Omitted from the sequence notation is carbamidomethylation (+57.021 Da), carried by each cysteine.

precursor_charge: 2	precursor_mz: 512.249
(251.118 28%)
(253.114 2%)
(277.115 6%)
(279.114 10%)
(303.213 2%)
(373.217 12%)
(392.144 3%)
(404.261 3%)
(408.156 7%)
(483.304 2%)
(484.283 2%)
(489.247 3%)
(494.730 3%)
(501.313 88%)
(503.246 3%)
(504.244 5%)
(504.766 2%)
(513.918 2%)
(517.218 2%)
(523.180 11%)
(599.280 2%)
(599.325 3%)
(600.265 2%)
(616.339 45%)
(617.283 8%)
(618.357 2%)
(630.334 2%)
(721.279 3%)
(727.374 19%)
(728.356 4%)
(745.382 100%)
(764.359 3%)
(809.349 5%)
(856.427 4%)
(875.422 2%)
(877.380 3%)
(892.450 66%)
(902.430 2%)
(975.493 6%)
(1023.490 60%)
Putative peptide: MFEDPTRK
Estimated confidence: 0.99
Monoisotopic mass: 1022.4855 Da; Cleavages seen: 7 of 7; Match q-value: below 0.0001; Precursor neutral mass: 1022.483 Da; Cleavage: one end was not made by the enzyme
Marked peaks:
- y2, 303.21
- y3, 404.26
- y4, 501.31
- y5, 616.34
- y6, 745.38
- y7, 892.45
- b2, 279.11
- b3, 408.16
- b4, 523.18
- b6, 721.28
- b7, 877.38
- y4-H2O, 483.30
- y4-NH3, 484.28
- y6-H2O, 727.37
- y6-NH3, 728.36
- y7-NH3, 875.42
- a2, 251.12
- parent-H2O²⁺, 503.25
- parent, 1023.49
- int(FE), 277.12
- int(FED), 392.14

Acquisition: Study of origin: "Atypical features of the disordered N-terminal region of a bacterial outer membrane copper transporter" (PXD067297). The sample was obtained from Caulobacter vibrioides NA1000. Conditions of this sample: strain: NA1000; medium: PYE. Proteins were digested with trypsin. Which instrument? timsTOF Pro.